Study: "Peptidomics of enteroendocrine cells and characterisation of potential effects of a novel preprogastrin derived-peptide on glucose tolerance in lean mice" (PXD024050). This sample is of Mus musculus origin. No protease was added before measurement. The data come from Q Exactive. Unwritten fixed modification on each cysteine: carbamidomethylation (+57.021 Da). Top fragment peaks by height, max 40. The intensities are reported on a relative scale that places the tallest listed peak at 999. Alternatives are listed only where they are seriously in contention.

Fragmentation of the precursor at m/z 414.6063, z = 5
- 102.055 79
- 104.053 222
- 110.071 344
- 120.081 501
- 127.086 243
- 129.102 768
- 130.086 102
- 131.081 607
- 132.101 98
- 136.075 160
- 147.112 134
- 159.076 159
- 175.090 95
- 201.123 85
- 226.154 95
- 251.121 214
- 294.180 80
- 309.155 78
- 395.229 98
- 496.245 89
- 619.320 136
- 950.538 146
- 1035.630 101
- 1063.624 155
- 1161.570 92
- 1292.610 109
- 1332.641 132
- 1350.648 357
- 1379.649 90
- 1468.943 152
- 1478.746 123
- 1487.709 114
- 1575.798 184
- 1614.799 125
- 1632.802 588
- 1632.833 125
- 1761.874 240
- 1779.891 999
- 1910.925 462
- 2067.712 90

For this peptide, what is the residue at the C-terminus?
K (lysine).

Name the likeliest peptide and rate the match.
1) SAMFGPKGFGRGGAESHTFK, very high, 99%

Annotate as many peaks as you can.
[(1779.891, "y17"), (129.102, "y1-18"), (131.081, "a2"), (120.081, "imm F"), (1910.925, "y18"), (1350.648, "y13"), (110.071, "imm H"), (1761.874, "y17-18"), (104.053, "imm M"), (1575.798, "y15"), (159.076, "b2"), (619.320, "y5"), (147.112, "y1"), (1332.641, "y13-18"), (1632.833, "y16"), (1614.799, "y16-18"), (1478.746, "y14"), (130.086, "y1-17"), (395.229, "y3"), (226.154, "int. PK"), (294.180, "y2"), (102.055, "imm E")]

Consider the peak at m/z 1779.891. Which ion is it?
For m/z 1779.891, the assignment is y17: the last 17 residues (FGPKGFGRGGAESHTFK), charge 1+.